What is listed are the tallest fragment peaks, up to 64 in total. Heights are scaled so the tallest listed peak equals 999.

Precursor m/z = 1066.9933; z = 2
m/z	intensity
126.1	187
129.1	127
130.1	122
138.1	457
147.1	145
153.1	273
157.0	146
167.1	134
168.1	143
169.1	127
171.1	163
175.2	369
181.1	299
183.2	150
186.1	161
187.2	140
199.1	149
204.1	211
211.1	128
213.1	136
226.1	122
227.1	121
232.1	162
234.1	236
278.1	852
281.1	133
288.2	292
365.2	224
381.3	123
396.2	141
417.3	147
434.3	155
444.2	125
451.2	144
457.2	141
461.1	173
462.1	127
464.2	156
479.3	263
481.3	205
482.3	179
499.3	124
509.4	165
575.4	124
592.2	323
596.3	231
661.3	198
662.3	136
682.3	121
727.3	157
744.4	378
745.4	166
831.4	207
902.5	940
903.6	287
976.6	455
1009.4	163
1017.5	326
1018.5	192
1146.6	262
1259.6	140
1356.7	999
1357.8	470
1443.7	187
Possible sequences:
  T(ph)PPSNLSPIEDASPTEELR, probability 0.50
  TPPS(ph)NLSPIEDASPTEELR, probability 0.30
  TPPSNLS(ph)PIEDASPTEELR, probability 0.15
Fragment assignments (best match): 1356.7 (y12), 902.5 (y8), 278.1 (b3-H3PO4), 1357.8 (y12 M+1), 976.6 (y18^2), 744.4 (y6), 175.2 (y1), 1017.5 (y9), 592.2 (b6-H3PO4), 181.1 (b2-H3PO4), 288.2 (y2), 903.6 (y8 M+1), 479.3 (b5-H3PO4), 1146.6 (y10), 365.2 (b4-H3PO4), 831.4 (y7), 1443.7 (y13), 745.4 (y6 M+1), 509.4 (y9^2), 417.3 (y3), 157.0 (y1-H2O), 1259.6 (y11)

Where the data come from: Derived from Mus musculus. Instrument: Orbitrap Fusion Lumos. Expect fragment mass errors of up to 0.5 m/z.